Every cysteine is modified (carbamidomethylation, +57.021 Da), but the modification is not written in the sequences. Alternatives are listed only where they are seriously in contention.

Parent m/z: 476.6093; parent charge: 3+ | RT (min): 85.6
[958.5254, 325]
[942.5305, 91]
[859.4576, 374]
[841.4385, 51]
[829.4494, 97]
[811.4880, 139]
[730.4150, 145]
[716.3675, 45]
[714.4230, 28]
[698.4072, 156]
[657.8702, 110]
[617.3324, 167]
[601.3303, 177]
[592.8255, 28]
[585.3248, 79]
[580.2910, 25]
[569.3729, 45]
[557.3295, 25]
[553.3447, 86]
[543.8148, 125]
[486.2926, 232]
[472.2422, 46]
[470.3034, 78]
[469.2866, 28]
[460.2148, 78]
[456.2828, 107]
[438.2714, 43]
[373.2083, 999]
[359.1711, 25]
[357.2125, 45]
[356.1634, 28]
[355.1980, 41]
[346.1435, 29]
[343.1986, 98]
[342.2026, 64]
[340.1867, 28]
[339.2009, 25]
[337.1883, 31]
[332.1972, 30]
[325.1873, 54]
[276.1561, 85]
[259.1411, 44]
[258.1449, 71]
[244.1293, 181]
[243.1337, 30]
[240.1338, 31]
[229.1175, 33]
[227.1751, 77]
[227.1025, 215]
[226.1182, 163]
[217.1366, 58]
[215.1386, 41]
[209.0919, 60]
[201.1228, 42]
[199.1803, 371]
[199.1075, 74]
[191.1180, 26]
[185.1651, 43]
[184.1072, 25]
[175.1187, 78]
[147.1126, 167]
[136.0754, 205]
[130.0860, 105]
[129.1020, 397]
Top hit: LLDKVELMLPEK
Confidence: 0.99
Mods: none; Precursor error: -3.1 ppm; Explained intensity: 77%; Cleavages seen: 11 of 11; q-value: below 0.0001; Source protein: Mitochondrial pyruvate carrier 2 (MPC2, O95563); Location: 16-27; Taxon: Homo sapiens; Observed mass: 1426.806 Da; Order not fixed by the main ion series: none
Assignments: 129.1020 y1-H2O, 130.0860 y1-NH3, 147.1126 y1, 199.1075 int. PE-CO, 199.1803 a2, 201.1228 int. LD-CO, 209.0919 int. PE-H2O, 215.1386 int. EL-CO, 227.1025 int. PE, 227.1751 b2, 229.1175 int. LD, 243.1337 int. EL, 244.1293 int. DK, 258.1449 y2-H2O, 276.1561 y2, 340.1867 int. LPE, 342.2026 b3, 343.1986 int. DKV, 355.1980 y3-H2O, 357.2125 int. LDK, 373.2083 y3, 456.2828 int. LDKV, 472.2422 int. DKVE, 486.2926 y4, 543.8148 y9 2+, 601.3303 y10 2+, 617.3324 y5, 657.8702 y11 2+, 698.4072 b6, 730.4150 y6, 811.4880 b7, 859.4576 y7, 942.5305 b8, 958.5254 y8

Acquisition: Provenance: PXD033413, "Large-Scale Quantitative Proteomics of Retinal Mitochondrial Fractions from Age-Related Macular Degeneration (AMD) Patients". Sampled organism(s): Homo sapiens. Sample conditions: material: retinal pigment epithelium, organelle-enriched fraction; clinical group: early AMD (Minnesota Grading System stage 2). Enzymatic digestion was performed using trypsin. Instrument = Orbitrap Fusion Lumos.